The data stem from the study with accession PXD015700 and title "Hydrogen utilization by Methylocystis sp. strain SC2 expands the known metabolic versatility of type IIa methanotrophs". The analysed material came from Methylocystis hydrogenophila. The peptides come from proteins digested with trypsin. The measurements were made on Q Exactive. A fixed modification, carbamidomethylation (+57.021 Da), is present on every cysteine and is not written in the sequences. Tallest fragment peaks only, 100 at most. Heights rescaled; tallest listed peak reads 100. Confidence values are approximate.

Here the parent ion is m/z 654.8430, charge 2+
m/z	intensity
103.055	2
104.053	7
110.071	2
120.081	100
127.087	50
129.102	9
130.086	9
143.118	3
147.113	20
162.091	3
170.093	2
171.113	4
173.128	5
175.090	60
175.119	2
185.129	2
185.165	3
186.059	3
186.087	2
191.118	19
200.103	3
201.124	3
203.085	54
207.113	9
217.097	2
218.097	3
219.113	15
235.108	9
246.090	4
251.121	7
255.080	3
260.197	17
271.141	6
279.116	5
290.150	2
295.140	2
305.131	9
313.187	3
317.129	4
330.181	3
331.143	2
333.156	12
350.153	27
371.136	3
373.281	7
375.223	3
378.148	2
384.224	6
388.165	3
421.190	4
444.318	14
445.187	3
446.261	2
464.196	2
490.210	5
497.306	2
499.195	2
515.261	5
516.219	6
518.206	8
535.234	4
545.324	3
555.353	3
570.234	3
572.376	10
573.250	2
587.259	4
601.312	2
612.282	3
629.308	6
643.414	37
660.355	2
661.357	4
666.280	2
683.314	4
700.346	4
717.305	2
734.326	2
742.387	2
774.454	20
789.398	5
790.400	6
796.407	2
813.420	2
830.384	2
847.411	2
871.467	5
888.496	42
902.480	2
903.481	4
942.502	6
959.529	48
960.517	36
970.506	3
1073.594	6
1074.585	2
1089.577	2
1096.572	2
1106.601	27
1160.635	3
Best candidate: AMFANMAQALIK
Certainty: 99%
Molecular formula: C58H97N15O15S2
Calculated mass: 1307.6730 Da
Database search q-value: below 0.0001
Neutral mass: 1307.671 Da
Labelled peaks:
imm(F): 120.081
a2+: 175.090
b2+: 203.085
y9+: 959.529
y8+: 888.496
y6+: 643.414
y10+: 1106.601
b3+: 350.153
y7+: 774.454
y1+: 147.113
int(FA-CO): 191.118
y2+: 260.197
int(FA): 219.113
y4+: 444.318
int(FAN): 333.156
y5+: 572.376
y1-NH3+: 130.086
y1-H2O+: 129.102
b5-NH3+: 518.206
imm(M): 104.053
y3+: 373.281
int(MF-CO): 251.121
y9-NH3+: 942.502
int(AQA): 271.141
int(AQAL): 384.224
y8-NH3+: 871.467
int(MF): 279.116
int(ANM): 317.129
b4+: 421.190
int(NM): 246.090
b5+: 535.234
y5-NH3+: 555.353
int(ANMA): 388.165
int(AQ): 200.103
int(QAL): 313.187
int(NM-CO): 218.097
int(NMAQ): 445.187
y10-NH3+: 1089.577
int(MFAN): 464.196
int(AL): 185.129
b6+: 666.280
int(AN): 186.087
int(MAQ): 331.143